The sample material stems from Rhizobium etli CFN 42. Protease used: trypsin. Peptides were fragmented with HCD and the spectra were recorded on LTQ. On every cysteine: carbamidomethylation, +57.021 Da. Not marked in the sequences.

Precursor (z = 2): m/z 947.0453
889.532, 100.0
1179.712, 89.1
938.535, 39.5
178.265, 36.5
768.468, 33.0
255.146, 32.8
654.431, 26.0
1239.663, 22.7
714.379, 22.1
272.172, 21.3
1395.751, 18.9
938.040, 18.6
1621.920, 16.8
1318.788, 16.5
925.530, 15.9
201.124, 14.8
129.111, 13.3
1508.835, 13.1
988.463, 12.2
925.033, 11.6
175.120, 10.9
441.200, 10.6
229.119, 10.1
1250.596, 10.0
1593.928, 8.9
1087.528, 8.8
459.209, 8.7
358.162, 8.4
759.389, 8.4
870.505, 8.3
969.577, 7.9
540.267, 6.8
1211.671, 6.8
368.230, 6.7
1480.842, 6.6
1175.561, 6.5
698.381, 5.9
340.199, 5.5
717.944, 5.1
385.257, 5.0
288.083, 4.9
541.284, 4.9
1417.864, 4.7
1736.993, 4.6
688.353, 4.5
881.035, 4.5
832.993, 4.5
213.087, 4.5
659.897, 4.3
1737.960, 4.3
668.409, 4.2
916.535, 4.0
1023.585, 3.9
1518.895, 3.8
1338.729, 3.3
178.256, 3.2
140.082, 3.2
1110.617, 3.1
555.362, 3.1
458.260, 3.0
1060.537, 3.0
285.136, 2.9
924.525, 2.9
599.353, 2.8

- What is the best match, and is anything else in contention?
  DLETVRPIVSEVGLLPR (confidence 0.99)

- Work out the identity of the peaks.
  [(175.120, "y(1)"), (201.124, "a(2)"), (229.119, "b(2)"), (255.146, "y(2)-NH3"), (272.172, "y(2)"), (358.162, "b(3)"), (368.230, "y(3)-NH3"), (385.257, "y(3)"), (441.200, "b(4)-H2O"), (459.209, "b(4)"), (540.267, "b(5)-H2O"), (555.362, "y(5)"), (654.431, "y(6)"), (659.897, "y(12)-NH3(2+)"), (668.409, "y(12)(2+)"), (698.381, "b(13)(2+)"), (714.379, "b(6)"), (717.944, "y(13)(2+)"), (768.468, "y(14)(2+)"), (832.993, "y(15)(2+)"), (870.505, "y(8)"), (889.532, "y(16)(2+)"), (924.525, "b(8)"), (938.040, "parent-H2O(2+)"), (938.535, "parent-NH3(2+)"), (969.577, "y(9)"), (1023.585, "b(9)"), (1110.617, "b(10)"), (1179.712, "y(11)"), (1211.671, "a(11)"), (1239.663, "b(11)"), (1318.788, "y(12)-NH3"), (1338.729, "b(12)"), (1395.751, "b(13)"), (1417.864, "y(13)-NH3"), (1480.842, "a(14)"), (1508.835, "b(14)"), (1518.895, "y(14)-NH3"), (1593.928, "a(15)"), (1621.920, "b(15)")]